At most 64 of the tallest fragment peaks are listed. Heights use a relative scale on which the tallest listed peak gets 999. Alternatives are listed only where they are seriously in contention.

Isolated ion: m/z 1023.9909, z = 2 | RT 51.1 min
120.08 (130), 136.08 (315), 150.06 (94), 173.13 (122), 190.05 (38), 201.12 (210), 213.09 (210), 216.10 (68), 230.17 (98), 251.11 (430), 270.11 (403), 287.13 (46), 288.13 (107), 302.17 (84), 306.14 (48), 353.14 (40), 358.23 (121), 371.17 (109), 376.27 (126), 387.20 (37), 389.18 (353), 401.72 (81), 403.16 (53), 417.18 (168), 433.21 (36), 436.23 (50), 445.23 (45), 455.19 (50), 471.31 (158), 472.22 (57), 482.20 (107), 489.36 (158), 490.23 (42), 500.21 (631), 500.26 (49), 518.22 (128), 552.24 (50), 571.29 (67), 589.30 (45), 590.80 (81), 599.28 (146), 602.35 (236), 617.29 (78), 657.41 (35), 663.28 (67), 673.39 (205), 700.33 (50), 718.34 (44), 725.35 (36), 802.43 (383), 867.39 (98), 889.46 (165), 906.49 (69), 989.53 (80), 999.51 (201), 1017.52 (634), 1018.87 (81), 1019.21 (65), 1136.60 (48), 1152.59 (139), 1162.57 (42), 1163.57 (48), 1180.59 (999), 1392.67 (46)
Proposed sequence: [TMT6plex]-QLMAESQYPDGFTVTM
Est. probability: 99%
Elemental formula: C87[13C]4H140N19[15N]O29S2 | Mass error: +1.5 ppm | Share of listed intensity explained: 72% | Backbone bonds with an ion: 11 of 15 | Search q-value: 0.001 | Peptide ends: one end was not made by the enzyme
Fragment annotation:
- 120.08: Imm-F
- 136.08: Imm-Y
- 150.06: y1
- 173.13: int. TV-CO
- 201.12: int. TV
- 213.09: int. PD
- 216.10: int. SQ
- 230.17: intact tag
- 251.11: y2
- 270.11: int. PDG
- 288.13: int. GFT-H2O
- 302.17: int. TVT
- 306.14: int. GFT
- 358.23: b1
- 389.18: int. QYP
- 417.18: int. PDGF
- 433.21: y4-H2O
- 471.31: b2
- 518.22: int. PDGFT
- 602.35: b3
- 617.29: int. PDGFTV
- 673.39: b4
- 802.43: b5
- 867.39: y8
- 889.46: b6
- 989.53: a7
- 999.51: b7-H2O
- 1017.52: b7
- 1152.59: a8
- 1162.57: b8-H2O
- 1163.57: b8-NH3
- 1180.59: b8
- 1392.67: b10

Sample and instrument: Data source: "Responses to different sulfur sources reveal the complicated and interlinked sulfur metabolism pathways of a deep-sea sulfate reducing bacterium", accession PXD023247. Sample: Oceanidesulfovibrio marinus. Recorded for this sample: run type: fraction series; strain: CS1; material: cells. Digested with trypsin. Data were collected with HCD fragmentation on Q Exactive Plus.